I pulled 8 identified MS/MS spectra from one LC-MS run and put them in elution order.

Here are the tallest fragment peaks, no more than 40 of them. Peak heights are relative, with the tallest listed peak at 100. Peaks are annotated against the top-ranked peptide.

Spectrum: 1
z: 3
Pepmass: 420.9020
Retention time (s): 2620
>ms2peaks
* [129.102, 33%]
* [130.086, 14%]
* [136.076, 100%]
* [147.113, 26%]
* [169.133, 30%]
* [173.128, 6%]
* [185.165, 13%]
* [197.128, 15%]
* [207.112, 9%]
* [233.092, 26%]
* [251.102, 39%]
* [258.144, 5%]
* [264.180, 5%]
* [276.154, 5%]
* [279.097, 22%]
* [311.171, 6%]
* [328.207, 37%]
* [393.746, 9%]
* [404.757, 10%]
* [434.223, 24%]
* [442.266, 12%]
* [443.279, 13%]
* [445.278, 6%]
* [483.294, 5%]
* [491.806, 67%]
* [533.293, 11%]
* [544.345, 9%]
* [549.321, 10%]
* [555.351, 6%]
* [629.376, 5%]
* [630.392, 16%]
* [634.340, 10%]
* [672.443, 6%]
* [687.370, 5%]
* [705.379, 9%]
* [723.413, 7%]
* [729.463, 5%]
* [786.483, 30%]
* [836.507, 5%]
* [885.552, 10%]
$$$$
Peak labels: [(129.10, "y1-H2O"), (130.09, "y1-NH3"), (136.08, "immonium Y"), (147.11, "y1"), (169.13, "internal PV-CO"), (197.13, "internal PV"), (251.10, "a2"), (279.10, "b2"), (311.17, "internal PVN"), (328.21, "y6-NH3 2+"), (393.75, "y7 2+"), (443.28, "y8 2+"), (445.28, "y4"), (483.29, "y9-NH3 2+"), (491.81, "y9 2+"), (544.35, "y5"), (549.32, "y10 2+"), (672.44, "y6"), (786.48, "y7"), (885.55, "y8")]
Candidate: YDPVNKVNAIK (secure, 99%)
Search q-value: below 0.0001 | Neutral mass: 1259.684 Da
Probable co-eluting peptide: AKEIIATVSAEK/3 at m/z 420.58, with y2 276.15, y4 434.22, b4 442.27, y5 533.29, b5 555.35, y6 634.34, y7 705.38

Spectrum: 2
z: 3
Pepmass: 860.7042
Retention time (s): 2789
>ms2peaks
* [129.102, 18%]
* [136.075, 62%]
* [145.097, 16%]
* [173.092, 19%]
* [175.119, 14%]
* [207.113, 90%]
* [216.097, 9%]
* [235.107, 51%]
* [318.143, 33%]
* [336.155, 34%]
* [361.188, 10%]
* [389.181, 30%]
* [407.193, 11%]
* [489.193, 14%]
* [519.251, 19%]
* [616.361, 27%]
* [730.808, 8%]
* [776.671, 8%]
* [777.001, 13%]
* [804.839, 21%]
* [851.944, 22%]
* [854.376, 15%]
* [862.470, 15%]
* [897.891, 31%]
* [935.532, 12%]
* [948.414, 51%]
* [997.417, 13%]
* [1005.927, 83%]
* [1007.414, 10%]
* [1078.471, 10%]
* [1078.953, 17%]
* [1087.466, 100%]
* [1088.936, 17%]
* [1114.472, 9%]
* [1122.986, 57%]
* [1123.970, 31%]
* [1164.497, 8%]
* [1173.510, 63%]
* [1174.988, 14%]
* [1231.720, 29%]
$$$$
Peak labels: [(129.10, "y1-H2O"), (136.08, "immonium Y"), (145.10, "internal TA-CO"), (173.09, "internal TA"), (207.11, "a2"), (235.11, "b2"), (318.14, "b3-H2O"), (336.16, "b3"), (389.18, "b4-H2O"), (407.19, "b4"), (519.25, "y5"), (804.84, "y14 2+"), (854.38, "y15 2+"), (897.89, "y16 2+"), (948.41, "y17 2+"), (997.42, "y18-NH3 2+"), (1005.93, "y18 2+"), (1078.95, "y19-NH3 2+"), (1087.47, "y19 2+"), (1114.47, "y20-NH3 2+"), (1122.99, "y20 2+"), (1164.50, "y21-H2O 2+"), (1173.51, "y21 2+")]
Candidate: AYTAYDTSVTDEERNETDSNGNK (probable, 90%)
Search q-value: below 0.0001 | Neutral mass: 2579.091 Da

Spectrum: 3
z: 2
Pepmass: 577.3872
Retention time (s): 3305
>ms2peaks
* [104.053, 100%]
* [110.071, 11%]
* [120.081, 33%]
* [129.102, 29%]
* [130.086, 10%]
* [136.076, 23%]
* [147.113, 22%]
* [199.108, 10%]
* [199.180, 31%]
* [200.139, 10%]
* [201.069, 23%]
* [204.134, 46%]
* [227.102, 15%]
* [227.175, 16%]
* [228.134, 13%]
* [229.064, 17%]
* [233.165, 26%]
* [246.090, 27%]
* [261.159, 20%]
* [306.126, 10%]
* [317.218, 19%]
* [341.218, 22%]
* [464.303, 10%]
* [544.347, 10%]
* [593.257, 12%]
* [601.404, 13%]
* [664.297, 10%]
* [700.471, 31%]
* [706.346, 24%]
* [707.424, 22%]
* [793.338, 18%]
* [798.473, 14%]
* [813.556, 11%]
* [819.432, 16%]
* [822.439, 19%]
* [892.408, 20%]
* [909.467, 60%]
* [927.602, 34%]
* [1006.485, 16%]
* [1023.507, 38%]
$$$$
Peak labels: [(129.10, "y1-H2O"), (130.09, "y1-NH3"), (147.11, "y1"), (199.18, "a2"), (227.18, "b2"), (341.22, "b3"), (464.30, "y8 2+"), (601.40, "y5"), (700.47, "y6"), (813.56, "y7"), (927.60, "y8")]
Candidate: ILNIVVVQKK (secure, 99%)
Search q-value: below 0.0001 | Neutral mass: 1152.760 Da
Probable co-eluting peptide: MNSDYNLIGK/2 at m/z 577.78, with y2 204.13, b2 246.09, y3 317.22, y5 544.35, y7 822.44, y8 909.47, y9 1023.51

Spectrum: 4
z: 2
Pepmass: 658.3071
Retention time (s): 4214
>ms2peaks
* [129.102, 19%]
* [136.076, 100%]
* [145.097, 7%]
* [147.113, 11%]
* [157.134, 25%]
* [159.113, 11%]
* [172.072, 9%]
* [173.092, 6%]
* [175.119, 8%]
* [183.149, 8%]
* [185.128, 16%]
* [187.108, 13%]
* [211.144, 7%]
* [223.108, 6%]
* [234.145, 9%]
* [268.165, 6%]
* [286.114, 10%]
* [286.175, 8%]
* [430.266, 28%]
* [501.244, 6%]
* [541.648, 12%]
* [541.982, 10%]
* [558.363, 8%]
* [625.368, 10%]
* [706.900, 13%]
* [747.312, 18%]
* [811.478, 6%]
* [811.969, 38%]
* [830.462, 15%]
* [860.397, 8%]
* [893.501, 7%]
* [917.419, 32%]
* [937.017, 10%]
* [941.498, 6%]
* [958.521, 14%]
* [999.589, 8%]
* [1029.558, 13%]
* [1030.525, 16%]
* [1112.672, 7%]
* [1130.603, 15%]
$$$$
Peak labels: [(136.08, "immonium Y"), (172.07, "b2"), (175.12, "y1"), (286.11, "b3"), (501.24, "y3"), (747.31, "y5"), (860.40, "y6"), (917.42, "y7")]
Candidate: NGNLGIMDYYR (secure, 99%)
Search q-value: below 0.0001 | Neutral mass: 1314.600 Da
Probable co-eluting peptide: ALTAQDELNVLK/2 at m/z 657.87, with y1 147.11, b2 185.13, b3 286.18, y7 830.46, y8 958.52, y9 1029.56, y10 1130.60

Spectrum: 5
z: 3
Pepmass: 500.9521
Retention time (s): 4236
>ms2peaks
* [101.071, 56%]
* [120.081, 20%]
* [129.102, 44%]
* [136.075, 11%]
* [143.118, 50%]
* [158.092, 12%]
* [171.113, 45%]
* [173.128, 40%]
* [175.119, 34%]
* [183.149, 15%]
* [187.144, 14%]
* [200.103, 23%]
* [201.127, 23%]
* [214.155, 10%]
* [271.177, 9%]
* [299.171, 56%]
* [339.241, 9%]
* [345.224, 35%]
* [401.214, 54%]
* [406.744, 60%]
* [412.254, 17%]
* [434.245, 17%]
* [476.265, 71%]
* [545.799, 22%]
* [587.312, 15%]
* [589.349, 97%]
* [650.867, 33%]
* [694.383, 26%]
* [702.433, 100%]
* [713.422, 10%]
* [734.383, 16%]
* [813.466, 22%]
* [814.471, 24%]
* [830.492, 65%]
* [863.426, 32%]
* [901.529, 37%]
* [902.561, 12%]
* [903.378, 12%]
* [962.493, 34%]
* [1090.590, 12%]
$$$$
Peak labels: [(120.08, "immonium F"), (158.09, "y1-NH3"), (173.13, "a2"), (175.12, "y1"), (339.24, "internal PLK"), (401.21, "y3"), (434.25, "y11 3+"), (545.80, "y9 2+"), (587.31, "y5"), (650.87, "y11 2+"), (694.38, "y12 2+"), (734.38, "y6"), (863.43, "y7"), (962.49, "y8"), (1090.59, "y9")]
Candidate: ISPLKVEFSVPER (secure, 99%)
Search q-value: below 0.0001 | Neutral mass: 1499.834 Da
Probable co-eluting peptide: VAQLIMGLR/2 at m/z 500.80, with b2 171.11, b3 299.17, y3 345.22, b4 412.25, y4 476.27, y5 589.35, y6 702.43, y7 830.49, y8 901.53

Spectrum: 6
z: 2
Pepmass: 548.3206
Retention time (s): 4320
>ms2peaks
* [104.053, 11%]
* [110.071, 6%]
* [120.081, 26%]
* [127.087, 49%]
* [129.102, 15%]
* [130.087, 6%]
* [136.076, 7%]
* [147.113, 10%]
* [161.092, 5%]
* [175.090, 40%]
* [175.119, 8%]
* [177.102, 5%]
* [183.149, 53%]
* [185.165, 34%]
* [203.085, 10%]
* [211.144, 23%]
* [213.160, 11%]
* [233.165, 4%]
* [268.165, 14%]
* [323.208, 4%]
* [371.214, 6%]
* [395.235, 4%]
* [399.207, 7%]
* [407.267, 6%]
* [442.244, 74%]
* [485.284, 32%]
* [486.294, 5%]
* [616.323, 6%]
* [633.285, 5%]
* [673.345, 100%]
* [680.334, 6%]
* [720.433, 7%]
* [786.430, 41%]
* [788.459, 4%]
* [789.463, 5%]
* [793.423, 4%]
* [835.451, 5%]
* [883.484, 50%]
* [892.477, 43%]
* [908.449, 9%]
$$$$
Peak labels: [(104.05, "immonium M"), (175.12, "y1"), (183.15, "internal PL-CO"), (185.17, "a2"), (211.14, "internal PL"), (213.16, "b2"), (268.17, "internal PLG"), (399.21, "internal PLGM"), (442.24, "y8 2+"), (485.28, "y4"), (616.32, "y5"), (673.35, "y6"), (786.43, "y7"), (883.48, "y8")]
Candidate: LVPLGMPNVR (secure, 99%)
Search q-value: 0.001 | Neutral mass: 1094.627 Da
Probable co-eluting peptide: AMGDAELFIK/2 at m/z 547.78, with y1 147.11, b2 203.09, y3 407.27, y6 720.43, y7 835.45, y8 892.48

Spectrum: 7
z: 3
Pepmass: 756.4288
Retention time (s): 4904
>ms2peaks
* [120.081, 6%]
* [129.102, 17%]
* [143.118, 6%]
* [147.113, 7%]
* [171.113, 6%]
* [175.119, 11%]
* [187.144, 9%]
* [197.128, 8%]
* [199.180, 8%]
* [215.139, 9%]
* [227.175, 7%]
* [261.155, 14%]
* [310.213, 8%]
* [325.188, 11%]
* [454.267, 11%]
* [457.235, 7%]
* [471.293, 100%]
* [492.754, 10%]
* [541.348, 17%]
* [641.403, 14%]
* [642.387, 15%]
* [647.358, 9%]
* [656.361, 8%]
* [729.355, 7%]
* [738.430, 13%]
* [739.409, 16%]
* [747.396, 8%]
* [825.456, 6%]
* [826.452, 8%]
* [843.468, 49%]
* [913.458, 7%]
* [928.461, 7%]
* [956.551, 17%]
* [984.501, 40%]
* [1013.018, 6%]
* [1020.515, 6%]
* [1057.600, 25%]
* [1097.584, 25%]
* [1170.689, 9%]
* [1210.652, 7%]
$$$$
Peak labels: [(143.12, "a2"), (171.11, "b2"), (175.12, "y1"), (187.14, "internal IT-CO"), (197.13, "internal PV"), (199.18, "internal II-CO"), (215.14, "internal IT"), (227.18, "internal II"), (457.24, "b9 2+"), (492.75, "b10 2+"), (541.35, "y5"), (642.39, "y6"), (647.36, "b13-H2O 2+"), (656.36, "b13 2+"), (738.43, "y7-H2O"), (739.41, "y7-NH3"), (825.46, "y8-H2O"), (843.47, "y8"), (913.46, "b9"), (956.55, "y9"), (984.50, "b10"), (1057.60, "y10"), (1097.58, "b11"), (1170.69, "y11")]
Candidate: VAEKAVEEGAIITLSNTPVAVR (probable, 90%)
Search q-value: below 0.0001 | Neutral mass: 2266.265 Da

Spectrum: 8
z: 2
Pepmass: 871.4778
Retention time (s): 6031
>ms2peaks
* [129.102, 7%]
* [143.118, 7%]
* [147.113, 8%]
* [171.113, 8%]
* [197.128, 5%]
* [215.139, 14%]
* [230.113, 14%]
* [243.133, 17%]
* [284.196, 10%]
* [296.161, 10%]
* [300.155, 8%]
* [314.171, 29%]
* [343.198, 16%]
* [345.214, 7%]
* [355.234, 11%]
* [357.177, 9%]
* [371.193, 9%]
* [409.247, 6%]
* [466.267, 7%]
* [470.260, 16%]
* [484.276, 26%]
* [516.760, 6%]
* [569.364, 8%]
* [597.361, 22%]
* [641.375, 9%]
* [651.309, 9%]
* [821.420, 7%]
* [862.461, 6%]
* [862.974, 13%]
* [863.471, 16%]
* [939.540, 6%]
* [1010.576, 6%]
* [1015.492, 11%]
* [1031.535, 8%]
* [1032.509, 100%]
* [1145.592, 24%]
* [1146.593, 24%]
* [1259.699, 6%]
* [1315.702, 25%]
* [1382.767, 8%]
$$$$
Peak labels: [(129.10, "y1-H2O"), (143.12, "internal IG-CO"), (147.11, "y1"), (171.11, "internal IG"), (215.14, "a2"), (243.13, "b2"), (284.20, "internal IGI"), (296.16, "b3-H2O"), (314.17, "b3"), (355.23, "internal IAIG"), (409.25, "b4-H2O"), (466.27, "b5-H2O"), (484.28, "b5"), (516.76, "y10 2+"), (569.36, "a6"), (597.36, "b6"), (651.31, "y6"), (821.42, "y8"), (1015.49, "y10-NH3"), (1032.51, "y10"), (1145.59, "y11"), (1146.59, "y11 13C"), (1315.70, "y13")]
Candidate: EIAIGIIPNGIGNDFAK (secure, 99%)
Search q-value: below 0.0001 | Neutral mass: 1740.941 Da

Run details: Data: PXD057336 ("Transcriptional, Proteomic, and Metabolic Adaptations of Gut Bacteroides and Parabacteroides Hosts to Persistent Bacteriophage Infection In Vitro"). Proteolysis was carried out with trypsin. Tandem mass spectra were obtained on Orbitrap Exploris 480 by means of HCD fragmentation.